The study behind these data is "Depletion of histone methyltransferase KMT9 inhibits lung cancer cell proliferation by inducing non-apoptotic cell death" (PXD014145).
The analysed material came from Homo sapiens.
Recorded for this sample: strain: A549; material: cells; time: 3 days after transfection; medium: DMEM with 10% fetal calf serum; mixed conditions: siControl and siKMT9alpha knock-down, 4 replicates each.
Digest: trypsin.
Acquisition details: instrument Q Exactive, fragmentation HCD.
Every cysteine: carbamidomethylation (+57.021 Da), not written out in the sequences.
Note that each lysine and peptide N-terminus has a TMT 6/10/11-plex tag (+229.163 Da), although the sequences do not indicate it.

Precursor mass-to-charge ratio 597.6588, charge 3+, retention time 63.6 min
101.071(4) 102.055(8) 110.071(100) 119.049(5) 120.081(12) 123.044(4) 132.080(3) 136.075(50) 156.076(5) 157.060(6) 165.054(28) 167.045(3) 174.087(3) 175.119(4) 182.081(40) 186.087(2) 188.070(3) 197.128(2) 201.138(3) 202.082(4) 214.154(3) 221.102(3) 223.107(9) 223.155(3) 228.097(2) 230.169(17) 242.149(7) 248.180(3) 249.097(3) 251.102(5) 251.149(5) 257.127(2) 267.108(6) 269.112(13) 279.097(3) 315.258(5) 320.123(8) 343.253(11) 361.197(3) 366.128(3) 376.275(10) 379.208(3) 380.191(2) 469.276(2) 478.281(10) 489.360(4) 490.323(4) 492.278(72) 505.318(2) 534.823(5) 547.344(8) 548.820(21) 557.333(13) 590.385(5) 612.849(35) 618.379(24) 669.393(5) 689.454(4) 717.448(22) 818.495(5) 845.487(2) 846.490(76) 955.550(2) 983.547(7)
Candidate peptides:
1. LFGAVEHLQLANSY	0.99
PTMs: only the fixed ones; Theoretical neutral mass: 1789.9566 Da; Precursor mass error: -1.1 ppm; Cleavages seen: 12 of 13; Observed mass: 1789.955 Da; Order taken from the database: A11-N12
Marked peaks: y1 at 182.081 | y2 at 269.112 | b1 at 343.253 | b2 at 490.323 | b3 at 547.344 | b4 at 618.379 | b5 at 717.448 | b6 at 846.490 | b7 at 983.547 | b7++ at 492.278 | b8++ at 548.820 | b9++ at 612.849 | b10++ at 669.393 | y2-H2O at 251.102 | y3-NH3 at 366.128 | a1 at 315.258 | a4 at 590.385 | a5 at 689.454 | a6 at 818.495 | a7 at 955.550 | internal NS-CO at 174.087 | internal AN at 186.087 | internal NS at 202.082 | internal LQ-CO at 214.154 | internal HL-CO at 223.155 | internal LQ at 242.149 | internal EH-H2O at 249.097 | internal HL at 251.149 | internal EH at 267.108 | internal HLQ at 379.208 | internal EHL at 380.191 | imm. Q at 101.071 | imm. E at 102.055 | imm. H at 110.071 | imm. F at 120.081 | imm. Y at 136.075 | tag ion at 230.169